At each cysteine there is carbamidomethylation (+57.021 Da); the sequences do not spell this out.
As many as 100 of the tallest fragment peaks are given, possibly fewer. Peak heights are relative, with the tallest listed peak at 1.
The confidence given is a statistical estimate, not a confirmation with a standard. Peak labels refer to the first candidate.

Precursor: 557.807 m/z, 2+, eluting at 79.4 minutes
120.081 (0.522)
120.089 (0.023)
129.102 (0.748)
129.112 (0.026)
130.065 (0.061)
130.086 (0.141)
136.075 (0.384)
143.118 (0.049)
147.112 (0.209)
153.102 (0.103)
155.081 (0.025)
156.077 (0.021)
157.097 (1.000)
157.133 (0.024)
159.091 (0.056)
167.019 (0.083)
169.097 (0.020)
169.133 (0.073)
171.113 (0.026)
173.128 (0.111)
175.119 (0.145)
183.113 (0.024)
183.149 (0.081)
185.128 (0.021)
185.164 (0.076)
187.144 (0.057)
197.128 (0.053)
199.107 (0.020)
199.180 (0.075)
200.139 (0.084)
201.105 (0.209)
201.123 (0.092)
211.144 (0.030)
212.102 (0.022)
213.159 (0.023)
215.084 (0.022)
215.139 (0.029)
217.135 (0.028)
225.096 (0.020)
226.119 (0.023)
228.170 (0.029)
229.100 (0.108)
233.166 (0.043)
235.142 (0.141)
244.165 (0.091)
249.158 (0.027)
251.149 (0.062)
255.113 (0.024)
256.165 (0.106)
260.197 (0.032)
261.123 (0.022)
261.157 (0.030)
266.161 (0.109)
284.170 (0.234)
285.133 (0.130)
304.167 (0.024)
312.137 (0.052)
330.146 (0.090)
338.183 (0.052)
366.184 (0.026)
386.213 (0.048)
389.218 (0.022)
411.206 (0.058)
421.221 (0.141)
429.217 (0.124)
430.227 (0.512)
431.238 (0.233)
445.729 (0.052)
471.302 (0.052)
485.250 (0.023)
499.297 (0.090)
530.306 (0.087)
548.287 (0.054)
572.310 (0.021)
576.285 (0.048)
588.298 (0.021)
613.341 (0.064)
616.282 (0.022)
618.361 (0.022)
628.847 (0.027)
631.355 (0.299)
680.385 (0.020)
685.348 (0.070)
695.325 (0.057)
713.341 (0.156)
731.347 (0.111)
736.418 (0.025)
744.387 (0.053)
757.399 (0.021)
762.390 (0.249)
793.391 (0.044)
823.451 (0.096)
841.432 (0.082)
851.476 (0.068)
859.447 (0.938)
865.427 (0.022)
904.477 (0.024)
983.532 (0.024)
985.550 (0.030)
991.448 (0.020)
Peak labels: 147.112 y1 +K, 284.170 y2 +H, 431.238 y3 +F, 530.306 y4 +V, 631.355 y5 +T, 762.390 y6 +M, 859.447 y7 +P, 430.227 y7 2+, 157.097 b1 +[Carbamyl]-L, 256.165 b2 +V, 130.086 y1-NH3, 266.161 y2-H2O, 613.341 y5-H2O, 744.387 y6-H2O, 841.432 y7-H2O, 421.221 y7-H2O 2+, 129.102 a1, 228.170 a2, 169.133 internal-VP-CO, 173.128 internal-TV-CO, 183.113 internal-TV-H2O, 197.128 internal-VP, 201.105 internal-PM-CO, 201.123 internal-TV, 229.100 internal-PM, 285.133 internal-FH, 312.137 internal-PMT-H2O, 330.146 internal-PMT, 429.217 internal-VPMT, 485.250 internal-TVFH, 576.285 internal-PMTVF, 713.341 internal-PMTVFH, 120.081 imm(F)
Sequence: [Carbamyl]-LVPMTVFHK
Assignment confidence: 0.99
Alternatives: none found
Modifications: carbamylation on the N-terminus
Protein: Prolyl endopeptidase-like (PREPL, Q4J6C6)
Residues: 455-463

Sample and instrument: The sample analysed here came from Homo sapiens. Sample details: run type: fraction series; strain: HEK293; material: cells; dose: 1 mg peptide; fraction: 06. Digestion enzyme: trypsin. Fragmentation was done with HCD.